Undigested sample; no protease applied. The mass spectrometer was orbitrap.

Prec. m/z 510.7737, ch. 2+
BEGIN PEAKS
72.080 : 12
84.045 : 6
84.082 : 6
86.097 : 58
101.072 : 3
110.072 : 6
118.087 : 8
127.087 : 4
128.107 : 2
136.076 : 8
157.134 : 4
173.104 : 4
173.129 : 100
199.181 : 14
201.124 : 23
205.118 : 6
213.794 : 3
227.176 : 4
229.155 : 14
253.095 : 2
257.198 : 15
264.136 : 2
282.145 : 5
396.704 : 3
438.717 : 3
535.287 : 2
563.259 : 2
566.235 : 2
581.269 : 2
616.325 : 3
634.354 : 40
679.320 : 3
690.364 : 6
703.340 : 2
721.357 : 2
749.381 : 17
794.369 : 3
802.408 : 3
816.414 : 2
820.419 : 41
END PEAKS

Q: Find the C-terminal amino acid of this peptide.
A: Valine (V).

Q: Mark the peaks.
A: 118.087 y1+, 205.118 y2+, 634.354 y6+, 749.381 y7+, 820.419 y8+, 201.124 b2+, 802.408 y8-H2O+, 173.129 a2+, 72.080 V immonium, 86.097 L/I immonium

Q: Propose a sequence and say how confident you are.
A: SLADTRATSV
Reliability: 99%
Other candidates: none in contention